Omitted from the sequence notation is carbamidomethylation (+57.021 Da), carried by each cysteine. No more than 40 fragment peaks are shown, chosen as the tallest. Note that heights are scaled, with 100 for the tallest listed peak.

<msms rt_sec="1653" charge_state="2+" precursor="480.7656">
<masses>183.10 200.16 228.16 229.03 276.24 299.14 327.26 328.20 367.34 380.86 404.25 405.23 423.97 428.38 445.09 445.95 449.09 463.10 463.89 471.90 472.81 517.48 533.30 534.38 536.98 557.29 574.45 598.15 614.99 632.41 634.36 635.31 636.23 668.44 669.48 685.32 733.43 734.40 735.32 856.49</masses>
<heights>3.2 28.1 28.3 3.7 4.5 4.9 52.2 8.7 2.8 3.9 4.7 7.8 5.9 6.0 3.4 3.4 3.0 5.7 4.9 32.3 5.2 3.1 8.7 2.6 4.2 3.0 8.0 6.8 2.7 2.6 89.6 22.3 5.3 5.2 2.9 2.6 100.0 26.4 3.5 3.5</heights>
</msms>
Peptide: NLVTQETR
Posterior probability: 99%
Theoretical neutral mass: 959.5036 Da; Backbone bonds with an ion: 6 of 7; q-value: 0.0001; Measured neutral mass: 959.517 Da
Annotated peaks:
ion	m/z
y6	733.43
y5	634.36
b3	327.26
prec-H2O++	471.90
b2	228.16
a2	200.16
y6 isotope	734.40
y5 isotope	635.31
y4	533.30
y3	405.23
b4	428.38
y7++	423.97
b6-NH3	668.44
y2	276.24
b6-NH3 isotope	669.48
y6++	367.34
y4 isotope	534.38
b6	685.32

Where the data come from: The digest was prepared with trypsin. Fragment spectra were generated by CID and measured on Orbitrap Fusion. Fragments were measured at unit resolution, so match them within 0.5 m/z.